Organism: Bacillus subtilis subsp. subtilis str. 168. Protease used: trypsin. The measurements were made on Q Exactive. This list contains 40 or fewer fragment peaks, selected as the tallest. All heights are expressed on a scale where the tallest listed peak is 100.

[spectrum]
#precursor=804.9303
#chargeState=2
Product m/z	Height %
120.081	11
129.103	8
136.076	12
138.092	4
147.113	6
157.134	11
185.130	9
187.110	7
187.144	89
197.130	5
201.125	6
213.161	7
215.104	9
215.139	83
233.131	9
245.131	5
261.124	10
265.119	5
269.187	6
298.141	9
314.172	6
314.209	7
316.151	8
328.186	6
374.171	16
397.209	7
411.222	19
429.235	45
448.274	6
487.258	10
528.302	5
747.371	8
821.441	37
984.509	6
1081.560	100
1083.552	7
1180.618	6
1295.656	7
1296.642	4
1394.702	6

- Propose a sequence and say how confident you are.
  TLVDVPYPFEISTK
Confidence: 0.99

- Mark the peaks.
  147.113: y1, 448.274: y4, 821.441: y7, 411.222: y7++, 984.509: y8, 1081.560: y9, 1180.618: y10, 1295.656: y11, 1394.702: y12, 215.139: b2, 314.209: b3, 429.235: b4, 528.302: b5, 129.103: y1-H2O, 197.130: b2-H2O, 187.144: a2, 187.110: internal VD-CO, 201.125: internal IS, 213.161: internal LV, 215.104: internal VD, 233.131: internal PY-CO, 245.131: internal PF, 261.124: internal PY, 314.172: internal VDV, 328.186: internal LVD, 374.171: internal PFE, 487.258: internal PFEI, 747.371: internal PYPFEI, 120.081: Imm-F, 136.076: Imm-Y

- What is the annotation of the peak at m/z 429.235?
  Identity of m/z 429.235: b4 - the first 4 residues (TLVD), charge 1+.